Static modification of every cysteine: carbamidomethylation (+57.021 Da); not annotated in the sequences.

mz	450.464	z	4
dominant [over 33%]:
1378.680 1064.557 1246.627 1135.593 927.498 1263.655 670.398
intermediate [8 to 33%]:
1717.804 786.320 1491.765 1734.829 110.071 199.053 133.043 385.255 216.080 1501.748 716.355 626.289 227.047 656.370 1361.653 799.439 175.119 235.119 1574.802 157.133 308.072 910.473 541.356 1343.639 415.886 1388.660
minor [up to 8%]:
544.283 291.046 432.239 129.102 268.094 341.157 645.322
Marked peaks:
mz,ion
175.119,y1 +R
385.255,y3 +PI
541.356,y4 +R
670.398,y5 +E
799.439,y6 +E
927.498,y7 +Q
1064.557,y8 +H
1135.593,y9 +A
1263.655,y10 +Q
1378.680,y11 +D
1491.765,y12 +I
308.072,b2 +CM(ox)
910.473,y7-NH3
1246.627,y10-NH3
1361.653,y11-NH3
1574.802,y13-CH4SO
133.043,a1
110.071,immonium H
Candidates, best first:
1. CM(ox)IDQAHQEERPIR	99%
Modified residues: oxidation on M2; Theoretical neutral mass: 1797.8250 Da; Cleavages seen: 11 of 13

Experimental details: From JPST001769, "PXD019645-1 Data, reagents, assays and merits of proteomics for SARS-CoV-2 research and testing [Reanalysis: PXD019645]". Protease for the digest: trypsin. MS used: Orbitrap Fusion Lumos.